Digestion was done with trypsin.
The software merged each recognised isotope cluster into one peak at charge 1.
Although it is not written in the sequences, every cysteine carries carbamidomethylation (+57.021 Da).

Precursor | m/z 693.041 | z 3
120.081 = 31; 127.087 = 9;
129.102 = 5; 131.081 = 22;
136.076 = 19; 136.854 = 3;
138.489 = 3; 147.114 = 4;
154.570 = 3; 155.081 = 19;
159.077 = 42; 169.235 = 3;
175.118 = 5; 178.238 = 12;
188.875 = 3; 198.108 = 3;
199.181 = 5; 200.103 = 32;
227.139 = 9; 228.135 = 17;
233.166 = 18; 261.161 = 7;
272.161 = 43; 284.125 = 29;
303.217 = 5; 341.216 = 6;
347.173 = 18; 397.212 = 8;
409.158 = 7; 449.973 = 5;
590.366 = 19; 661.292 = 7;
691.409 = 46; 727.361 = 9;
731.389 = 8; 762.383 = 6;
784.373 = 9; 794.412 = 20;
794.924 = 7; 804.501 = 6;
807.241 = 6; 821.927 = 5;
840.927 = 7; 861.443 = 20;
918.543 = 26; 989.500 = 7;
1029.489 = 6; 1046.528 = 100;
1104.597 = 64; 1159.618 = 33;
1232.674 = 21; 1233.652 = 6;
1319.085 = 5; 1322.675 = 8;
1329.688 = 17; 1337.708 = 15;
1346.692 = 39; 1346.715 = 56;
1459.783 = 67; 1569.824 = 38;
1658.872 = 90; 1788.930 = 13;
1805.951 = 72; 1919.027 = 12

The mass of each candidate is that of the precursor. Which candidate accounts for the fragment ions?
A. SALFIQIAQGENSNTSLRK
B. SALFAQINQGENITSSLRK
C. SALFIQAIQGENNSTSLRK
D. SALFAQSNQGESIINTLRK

B, that is, SALFAQINQGENITSSLRK. b and y ions matched to peaks: 7 for A, 16 for B, 9 for C and 9 for D.

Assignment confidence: firm, 99%
Annotation:
* 147.114 = y1
* 303.217 = y2
* 590.366 = y5
* 691.409 = y6
* 804.501 = y7
* 918.543 = y8
* 1104.597 = y10
* 1232.674 = y11
* 1346.692 = y12
* 1459.783 = y13
* 794.412 = y14++
* 1658.872 = y15
* 1805.951 = y16
* 1919.027 = y17
* 159.077 = b2
* 272.161 = b3
* 129.102 = y1-H2O
* 1329.688 = y12-NH3
* 1569.824 = y14-H2O
* 1788.930 = y16-NH3
* 131.081 = a2
* 200.103 = AQ internal
* 228.135 = IN internal
* 233.166 = LF-CO internal
* 261.161 = LF internal
* 347.173 = FAQ internal
* 120.081 = Imm-F